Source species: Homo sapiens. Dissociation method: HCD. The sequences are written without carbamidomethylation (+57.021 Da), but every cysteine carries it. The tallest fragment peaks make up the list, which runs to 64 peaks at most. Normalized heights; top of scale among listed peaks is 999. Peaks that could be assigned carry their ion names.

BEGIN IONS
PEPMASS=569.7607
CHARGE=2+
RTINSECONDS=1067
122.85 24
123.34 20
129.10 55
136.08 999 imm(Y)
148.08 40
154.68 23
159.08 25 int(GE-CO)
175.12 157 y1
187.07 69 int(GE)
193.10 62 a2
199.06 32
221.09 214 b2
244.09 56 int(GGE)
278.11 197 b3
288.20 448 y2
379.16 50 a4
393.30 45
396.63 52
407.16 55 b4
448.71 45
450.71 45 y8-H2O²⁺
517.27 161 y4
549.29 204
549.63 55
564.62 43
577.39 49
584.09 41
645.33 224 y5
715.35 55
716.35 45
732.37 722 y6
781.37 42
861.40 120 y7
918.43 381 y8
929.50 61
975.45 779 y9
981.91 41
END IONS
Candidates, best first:
1. YGGESQNDLR (99%)
Modifications: none; Formula: C46H71N15O19; Calculated mass: 1137.5051 Da; From protein: Transmembrane protease serine 11A (TMPRSS11A, Q6ZMR5); Protein's organism: Homo sapiens